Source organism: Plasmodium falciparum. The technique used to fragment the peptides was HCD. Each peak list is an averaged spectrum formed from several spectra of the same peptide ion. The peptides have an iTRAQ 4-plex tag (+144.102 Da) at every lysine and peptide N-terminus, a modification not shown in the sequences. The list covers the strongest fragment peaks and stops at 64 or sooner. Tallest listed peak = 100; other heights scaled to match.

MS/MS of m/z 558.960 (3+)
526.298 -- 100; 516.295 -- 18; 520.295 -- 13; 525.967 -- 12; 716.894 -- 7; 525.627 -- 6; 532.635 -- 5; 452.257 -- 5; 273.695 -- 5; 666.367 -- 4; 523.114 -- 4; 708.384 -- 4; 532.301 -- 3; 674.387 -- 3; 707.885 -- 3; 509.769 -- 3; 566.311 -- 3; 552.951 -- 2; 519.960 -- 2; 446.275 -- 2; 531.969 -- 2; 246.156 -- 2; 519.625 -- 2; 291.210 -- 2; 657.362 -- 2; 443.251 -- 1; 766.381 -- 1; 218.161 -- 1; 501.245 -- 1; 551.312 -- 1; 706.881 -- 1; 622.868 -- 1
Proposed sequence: TSIIDSNSS(ph)VRK 45%; alternatively TSIIDS(ph)NSSVRK 30%; alternatively TSIIDSNS(ph)SVRK 20%
These differ only in where the modification sits.
Fragment annotation (top candidate): 218.161 [a1], 246.156 [b1], 273.695 [y3^2+], 291.210 [y1], 446.275 [b3], 452.257 [y7-H3PO4^2+], 501.245 [y7^2+], 509.769 [y8-H3PO4^2+], 526.298 [p-H3PO4^3+], 552.951 [p-H2O^3+], 566.311 [y9-H3PO4^2+], 622.868 [y10-H3PO4^2+], 666.367 [y11-H3PO4^2+], 674.387 [b5]